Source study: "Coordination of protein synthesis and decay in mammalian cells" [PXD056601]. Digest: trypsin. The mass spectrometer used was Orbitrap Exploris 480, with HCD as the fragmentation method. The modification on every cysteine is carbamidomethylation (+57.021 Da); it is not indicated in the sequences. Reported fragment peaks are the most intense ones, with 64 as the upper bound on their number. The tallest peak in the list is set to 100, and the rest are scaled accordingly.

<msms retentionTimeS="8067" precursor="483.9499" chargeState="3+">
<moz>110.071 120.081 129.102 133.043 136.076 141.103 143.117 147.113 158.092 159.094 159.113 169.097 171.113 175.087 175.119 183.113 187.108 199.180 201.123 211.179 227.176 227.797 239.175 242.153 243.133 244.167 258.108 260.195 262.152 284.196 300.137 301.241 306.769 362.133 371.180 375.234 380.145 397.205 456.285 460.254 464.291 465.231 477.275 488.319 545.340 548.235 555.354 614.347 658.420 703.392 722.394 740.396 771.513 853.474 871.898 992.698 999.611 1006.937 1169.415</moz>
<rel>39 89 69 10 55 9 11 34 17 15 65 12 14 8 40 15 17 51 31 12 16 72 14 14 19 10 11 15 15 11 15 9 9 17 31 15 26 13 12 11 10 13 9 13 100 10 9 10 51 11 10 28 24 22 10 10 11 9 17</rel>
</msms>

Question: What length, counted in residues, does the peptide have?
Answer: Residues: 13.

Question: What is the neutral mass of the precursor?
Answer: The m/z less the proton mass (1.00728), all multiplied by 3, is 1448.828 Da.

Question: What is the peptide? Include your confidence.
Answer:
#1 SVYTDILLGLLSR 0.99

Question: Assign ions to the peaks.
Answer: 545.340 -> y5 | 159.113 -> a2 | 136.076 -> imm(Y) | 658.420 -> y6 | 175.119 -> y1 | 380.145 -> int(YTD) | 771.513 -> y7 | 187.108 -> b2 | 362.133 -> int(YTD-H2O) | 158.092 -> y1-NH3 | 375.234 -> y3 | 262.152 -> y2 | 488.319 -> y4 | 169.097 -> b2-H2O | 284.196 -> int(LLG) | 999.611 -> y9 | 548.235 -> b5-H2O